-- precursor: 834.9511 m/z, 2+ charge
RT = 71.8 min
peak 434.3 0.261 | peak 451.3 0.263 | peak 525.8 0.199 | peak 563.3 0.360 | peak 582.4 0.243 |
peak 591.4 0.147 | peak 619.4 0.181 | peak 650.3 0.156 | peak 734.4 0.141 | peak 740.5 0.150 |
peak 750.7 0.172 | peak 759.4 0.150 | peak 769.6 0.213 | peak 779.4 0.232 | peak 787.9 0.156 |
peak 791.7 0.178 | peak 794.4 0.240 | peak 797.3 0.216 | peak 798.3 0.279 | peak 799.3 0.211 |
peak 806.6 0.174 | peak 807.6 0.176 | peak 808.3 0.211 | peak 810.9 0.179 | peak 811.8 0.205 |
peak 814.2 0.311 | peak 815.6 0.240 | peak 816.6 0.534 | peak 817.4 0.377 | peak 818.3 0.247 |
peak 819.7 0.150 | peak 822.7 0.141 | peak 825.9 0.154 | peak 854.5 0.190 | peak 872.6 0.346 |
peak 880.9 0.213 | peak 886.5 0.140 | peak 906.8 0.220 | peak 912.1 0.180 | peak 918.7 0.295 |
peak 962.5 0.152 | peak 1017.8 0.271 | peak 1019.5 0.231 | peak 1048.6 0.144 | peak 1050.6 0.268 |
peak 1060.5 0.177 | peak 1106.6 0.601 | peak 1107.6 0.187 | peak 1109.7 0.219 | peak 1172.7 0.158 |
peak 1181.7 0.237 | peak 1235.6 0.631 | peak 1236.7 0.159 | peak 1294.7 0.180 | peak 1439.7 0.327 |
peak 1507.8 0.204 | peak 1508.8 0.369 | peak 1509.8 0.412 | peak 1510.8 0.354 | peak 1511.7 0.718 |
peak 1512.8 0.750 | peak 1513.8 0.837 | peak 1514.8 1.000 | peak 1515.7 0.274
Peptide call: [TMTpro]-EESFGPVMIISR
Estimated probability: 99%
Could also be: n/a
Mods: a TMTpro tag on the N-terminus
Precursor error: -0.1 ppm
Matched intensity: 27%
Bond coverage: 8 of 11
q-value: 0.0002
Protein: Cytosolic 10-formyltetrahydrofolate dehydrogenase (ALDH1L1, O75891)
Organism: Homo sapiens
Neutral mass: 1667.888 Da
Order not fixed by the main ion series: P6-V7, I10-R12
What each peak is:
- 1235.6: y11
- 1106.6: y10
- 563.3: b2
- 872.6: y8
- 1050.6: b7
- 434.3: b1
- 815.6: y7
- 1181.7: b8
- 779.4: b4-18
- 1019.5: y9
- 797.3: b4
- 854.5: b5 or y8-18
- 1107.6: y10 iso1
- 619.4: y5
- 1294.7: b9
- 1236.7: y11 iso1
- 650.3: b3
- 825.9: precursor-18^2

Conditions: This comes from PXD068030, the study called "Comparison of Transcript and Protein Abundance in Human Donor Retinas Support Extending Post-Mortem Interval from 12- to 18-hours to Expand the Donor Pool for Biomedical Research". The sample was taken from Homo sapiens. Experimental condition: material: retina (macular punch inferior to fovea); mixed in multiplex: post-mortem interval 12 h and 18 h, 7 donors; fraction: high pH fraction 24% acetonitrile. Protein digestion was performed with trypsin. For these measurements the instrument was Orbitrap Eclipse and fragmentation was done by CID. Fragment masses are of low resolution, good to about 0.5 m/z.